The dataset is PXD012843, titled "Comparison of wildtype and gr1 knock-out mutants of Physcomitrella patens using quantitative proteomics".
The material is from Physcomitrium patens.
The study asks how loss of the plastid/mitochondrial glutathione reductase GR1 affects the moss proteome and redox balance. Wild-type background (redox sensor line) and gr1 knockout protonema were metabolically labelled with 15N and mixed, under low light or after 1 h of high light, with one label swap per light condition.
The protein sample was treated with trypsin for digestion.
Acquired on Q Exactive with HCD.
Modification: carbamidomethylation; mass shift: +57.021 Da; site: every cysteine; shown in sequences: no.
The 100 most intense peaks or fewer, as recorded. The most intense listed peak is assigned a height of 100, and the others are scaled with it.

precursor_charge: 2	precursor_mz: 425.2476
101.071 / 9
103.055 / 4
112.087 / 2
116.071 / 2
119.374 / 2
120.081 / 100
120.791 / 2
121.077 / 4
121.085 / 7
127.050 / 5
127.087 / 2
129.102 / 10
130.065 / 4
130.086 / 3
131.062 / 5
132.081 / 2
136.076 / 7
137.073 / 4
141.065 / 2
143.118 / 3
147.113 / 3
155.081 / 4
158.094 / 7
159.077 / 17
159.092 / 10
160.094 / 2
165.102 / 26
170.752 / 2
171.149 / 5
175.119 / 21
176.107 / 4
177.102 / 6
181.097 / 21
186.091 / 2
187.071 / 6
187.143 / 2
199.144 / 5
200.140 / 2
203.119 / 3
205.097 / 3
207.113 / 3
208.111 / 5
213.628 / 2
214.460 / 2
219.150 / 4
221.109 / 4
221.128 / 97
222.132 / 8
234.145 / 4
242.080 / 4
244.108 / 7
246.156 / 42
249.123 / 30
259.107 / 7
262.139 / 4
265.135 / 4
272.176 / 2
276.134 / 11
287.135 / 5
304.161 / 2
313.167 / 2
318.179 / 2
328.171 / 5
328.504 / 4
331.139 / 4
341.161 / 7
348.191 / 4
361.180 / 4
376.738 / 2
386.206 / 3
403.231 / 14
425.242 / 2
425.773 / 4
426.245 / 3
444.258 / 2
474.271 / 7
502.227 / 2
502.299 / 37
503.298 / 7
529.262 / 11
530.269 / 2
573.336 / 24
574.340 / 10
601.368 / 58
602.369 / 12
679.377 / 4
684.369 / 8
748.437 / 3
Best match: TFVVVER (99%)
Elemental formula: C39H64N10O11; Monoisotopic mass: 848.4756 Da; Cleavages seen: 6 of 6; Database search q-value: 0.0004; Protein: Small ribosomal subunit protein uS17c (LOC112288797, A0A2K1JUQ4); Protein positions: 116-122; Measured neutral mass: 848.481 Da
What each peak is: F immonium 120.081, a2 221.128, y5 601.368, y4 502.299, b2 249.123, y1 175.119, y3 403.231, y5 iso1 602.369, a2 iso1 222.132, F immonium iso1 121.085, y4 iso1 503.298, y1-17 158.094, int. VV-28 171.149, int. VV 199.144, y2-17 287.135, b3 348.191, y3-17 386.206, y6 748.437, y2 304.161, R-17 immonium 112.087